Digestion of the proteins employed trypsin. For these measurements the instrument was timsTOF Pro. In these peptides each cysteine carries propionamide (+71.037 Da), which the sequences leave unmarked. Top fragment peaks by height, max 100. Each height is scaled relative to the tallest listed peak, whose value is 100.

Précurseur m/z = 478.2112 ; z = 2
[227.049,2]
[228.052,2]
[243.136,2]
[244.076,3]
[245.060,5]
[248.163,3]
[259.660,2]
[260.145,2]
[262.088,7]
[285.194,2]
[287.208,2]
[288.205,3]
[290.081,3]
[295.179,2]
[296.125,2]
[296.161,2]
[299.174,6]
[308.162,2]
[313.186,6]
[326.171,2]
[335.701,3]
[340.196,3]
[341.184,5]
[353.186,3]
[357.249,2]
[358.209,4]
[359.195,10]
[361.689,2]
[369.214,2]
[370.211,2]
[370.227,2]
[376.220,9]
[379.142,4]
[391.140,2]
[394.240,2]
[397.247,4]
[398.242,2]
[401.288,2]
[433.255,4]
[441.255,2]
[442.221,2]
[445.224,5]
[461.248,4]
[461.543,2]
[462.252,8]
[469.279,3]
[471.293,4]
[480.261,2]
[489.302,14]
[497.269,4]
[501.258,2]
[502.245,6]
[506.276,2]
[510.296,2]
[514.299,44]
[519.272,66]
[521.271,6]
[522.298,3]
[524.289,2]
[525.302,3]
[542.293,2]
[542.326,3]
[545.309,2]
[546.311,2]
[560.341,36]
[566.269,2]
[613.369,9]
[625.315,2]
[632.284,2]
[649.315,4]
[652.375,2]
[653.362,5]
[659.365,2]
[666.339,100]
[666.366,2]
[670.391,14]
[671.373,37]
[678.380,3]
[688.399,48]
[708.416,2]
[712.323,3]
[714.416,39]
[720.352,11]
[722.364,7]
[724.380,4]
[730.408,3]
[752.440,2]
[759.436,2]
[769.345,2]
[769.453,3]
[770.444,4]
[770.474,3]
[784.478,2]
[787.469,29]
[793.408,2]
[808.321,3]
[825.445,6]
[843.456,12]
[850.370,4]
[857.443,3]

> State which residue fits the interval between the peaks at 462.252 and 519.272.
The match is glycine (G): gap 57.020, residue mass 57.021.

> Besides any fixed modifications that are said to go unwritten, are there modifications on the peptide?
None to report.

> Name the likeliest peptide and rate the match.
DCFGCLR
Match confidence: high, 90%
Other candidates: nothing close

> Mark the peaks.
m/z 262.09: a2
m/z 288.21: y2
m/z 290.08: b2
m/z 379.14: CFG internal
m/z 445.22: y3-NH3
m/z 462.25: y3
m/z 501.26: y4-H2O
m/z 502.25: y4-NH3
m/z 519.27: y4
m/z 649.32: y5-NH3
m/z 666.34: y5

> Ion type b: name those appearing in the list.
b2.

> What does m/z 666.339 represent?
The signal at m/z 666.339 is annotated y5: the last 5 residues (FGCLR), charge 1+.

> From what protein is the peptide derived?
Barrier-to-autointegration factor (BANF1, O75531), residues 76 to 82.